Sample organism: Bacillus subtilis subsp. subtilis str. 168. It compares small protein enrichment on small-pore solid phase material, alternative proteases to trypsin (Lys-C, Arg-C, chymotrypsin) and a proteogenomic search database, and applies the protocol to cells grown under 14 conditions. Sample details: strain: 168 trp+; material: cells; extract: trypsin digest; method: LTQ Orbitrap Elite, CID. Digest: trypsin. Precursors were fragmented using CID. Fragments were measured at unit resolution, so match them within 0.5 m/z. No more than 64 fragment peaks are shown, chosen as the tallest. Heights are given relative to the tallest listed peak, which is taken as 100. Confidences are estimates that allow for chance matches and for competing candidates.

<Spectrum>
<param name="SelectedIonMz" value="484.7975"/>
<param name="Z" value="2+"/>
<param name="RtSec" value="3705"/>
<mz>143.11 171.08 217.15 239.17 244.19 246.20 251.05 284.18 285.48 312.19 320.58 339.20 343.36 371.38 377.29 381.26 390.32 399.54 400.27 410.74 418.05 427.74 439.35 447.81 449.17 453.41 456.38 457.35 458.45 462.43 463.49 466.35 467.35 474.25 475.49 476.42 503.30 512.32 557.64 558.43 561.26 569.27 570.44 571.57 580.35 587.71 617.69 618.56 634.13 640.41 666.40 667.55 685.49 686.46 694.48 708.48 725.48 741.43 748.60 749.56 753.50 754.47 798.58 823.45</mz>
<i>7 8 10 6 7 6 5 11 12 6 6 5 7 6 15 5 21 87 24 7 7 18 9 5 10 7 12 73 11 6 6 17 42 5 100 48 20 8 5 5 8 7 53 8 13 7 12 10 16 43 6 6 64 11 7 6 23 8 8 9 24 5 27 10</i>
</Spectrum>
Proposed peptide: GLLDIGRPK
Certainty: 99%
Formula: C43H77N13O12
Calculated mass: 967.5815 Da
Precursor mass error: -1.0 ppm
Share of listed intensity explained: 45%
Cleavages seen: 7 of 8
From protein: Putative NADP-dependent oxidoreductase YfmJ (yfmJ, O34812)
Neutral mass: 967.580 Da
Order taken from the database: P8-K9
Annotation:
a2	143.11
b2	171.08
y2	244.19
b3	284.18
y6²⁺	343.36
b4-H2O	381.26
y3	400.27
y4-H2O	439.35
y8²⁺	456.38
y4	457.35
y4 isotope	458.45
precursor-H2O²⁺	475.49
b5	512.32
b6	569.27
y5	570.44
y5 isotope	571.57
y6	685.49
y6 isotope	686.46
b7-NH3	708.48
b7	725.48
y7	798.58